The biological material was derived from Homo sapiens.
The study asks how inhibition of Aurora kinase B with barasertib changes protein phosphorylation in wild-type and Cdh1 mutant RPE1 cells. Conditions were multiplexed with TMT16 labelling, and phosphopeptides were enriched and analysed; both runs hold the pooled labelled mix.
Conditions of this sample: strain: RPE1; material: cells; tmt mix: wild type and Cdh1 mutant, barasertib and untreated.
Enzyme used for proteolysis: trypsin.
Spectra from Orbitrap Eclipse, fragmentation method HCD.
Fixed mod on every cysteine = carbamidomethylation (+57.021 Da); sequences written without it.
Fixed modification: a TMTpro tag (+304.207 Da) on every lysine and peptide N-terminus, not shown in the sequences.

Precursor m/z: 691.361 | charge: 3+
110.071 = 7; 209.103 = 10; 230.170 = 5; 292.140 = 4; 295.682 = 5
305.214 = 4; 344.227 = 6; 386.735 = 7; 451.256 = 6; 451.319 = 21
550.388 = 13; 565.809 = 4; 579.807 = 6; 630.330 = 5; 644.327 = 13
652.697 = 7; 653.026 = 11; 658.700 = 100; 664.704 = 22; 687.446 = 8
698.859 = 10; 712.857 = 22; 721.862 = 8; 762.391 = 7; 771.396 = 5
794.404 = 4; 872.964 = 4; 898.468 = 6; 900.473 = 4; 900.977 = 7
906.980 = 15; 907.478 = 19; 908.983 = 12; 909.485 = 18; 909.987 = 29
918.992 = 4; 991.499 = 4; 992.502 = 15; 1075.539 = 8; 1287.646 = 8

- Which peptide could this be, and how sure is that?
  ERIS[Phospho]EQEEHVK
Certainty: 99%

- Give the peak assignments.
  {"y1": 451.32, "y2": 550.39, "y3": 687.45, "y3++": 344.23, "b2++": 295.68, "b4-H3PO4++": 386.74, "b5-H3PO4++": 451.26, "b7-H3PO4++": 579.81, "b8-H3PO4": 1287.65, "b8-H3PO4++": 644.33, "b9-H3PO4++": 712.86, "b10-H3PO4++": 762.39, "prec-H3PO4+++": 658.70, "immonium H": 110.07, "intact tag": 305.21}

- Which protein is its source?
  PH and SEC7 domain-containing protein 3 (PSD3, Q9NYI0), residues 412 to 422.